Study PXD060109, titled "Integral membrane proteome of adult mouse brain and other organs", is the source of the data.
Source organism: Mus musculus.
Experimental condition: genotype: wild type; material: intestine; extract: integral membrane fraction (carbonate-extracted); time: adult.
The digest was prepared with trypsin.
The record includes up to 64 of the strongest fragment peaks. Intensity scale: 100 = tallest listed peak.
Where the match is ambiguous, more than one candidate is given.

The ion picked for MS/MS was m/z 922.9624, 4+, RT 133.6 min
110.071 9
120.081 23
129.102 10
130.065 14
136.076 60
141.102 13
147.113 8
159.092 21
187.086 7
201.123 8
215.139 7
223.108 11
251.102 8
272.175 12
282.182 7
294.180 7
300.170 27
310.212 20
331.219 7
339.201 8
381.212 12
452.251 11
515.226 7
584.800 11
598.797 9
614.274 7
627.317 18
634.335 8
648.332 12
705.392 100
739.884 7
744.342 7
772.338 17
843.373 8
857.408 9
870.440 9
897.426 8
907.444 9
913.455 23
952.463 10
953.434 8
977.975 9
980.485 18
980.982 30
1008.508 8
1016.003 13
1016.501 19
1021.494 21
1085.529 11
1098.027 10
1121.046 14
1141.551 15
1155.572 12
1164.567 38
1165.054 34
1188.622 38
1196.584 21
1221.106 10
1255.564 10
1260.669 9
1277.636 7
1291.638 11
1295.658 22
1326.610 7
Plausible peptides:
1. LWVTFHEPWVISYAGYGTGQHAPAISDPGVASFK, probability 0.90
PTMs: none
Calculated mass: 3687.8151 Da
Bond coverage: 14 of 33
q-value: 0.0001
Source protein: Lactase/phlorizin hydrolase (Lct, F8VPT3)
Taxon: Mus musculus
Neutral mass: 3687.820 Da
Peak annotations:
110.071 9 (imm(H))
120.081 23 (imm(F))
129.102 10 (y1-H2O)
130.065 14 (none)
136.076 60 (imm(Y))
141.102 13 (none)
147.113 8 (y1)
159.092 21 (imm(W))
187.086 7 (none)
201.123 8 (int(VT))
215.139 7 (none)
223.108 11 (int(SY-CO))
251.102 8 (int(SY))
272.175 12 (a2)
282.182 7 (int(PAI))
294.180 7 (y2)
300.170 27 (b2)
310.212 20 (none)
331.219 7 (none)
339.201 8 (none)
381.212 12 (y3)
452.251 11 (y4)
515.226 7 (int(TFHE))
584.800 11 (none)
598.797 9 (b9 2+)
614.274 7 (none)
627.317 18 (none)
634.335 8 (none)
648.332 12 (b10 2+)
705.392 100 (y7)
739.884 7 (none)
744.342 7 (none)
772.338 17 (none)
843.373 8 (none)
857.408 9 (none)
870.440 9 (y18 2+)
897.426 8 (none)
907.444 9 (y9)
913.455 23 (b7)
952.463 10 (none)
953.434 8 (none)
977.975 9 (none)
980.485 18 (y20 2+)
980.982 30 (y20 2+ isotope)
1008.508 8 (none)
1016.003 13 (y21 2+)
1016.501 19 (y21 2+ isotope)
1021.494 21 (none)
1085.529 11 (none)
1098.027 10 (none)
1121.046 14 (none)
1141.551 15 (none)
1155.572 12 (none)
1164.567 38 (none)
1165.054 34 (none)
1188.622 38 (y12)
1196.584 21 (b9)
1221.106 10 (none)
1255.564 10 (none)
1260.669 9 (none)
1277.636 7 (b10-H2O)
1291.638 11 (none)
1295.658 22 (b10)
1326.610 7 (none)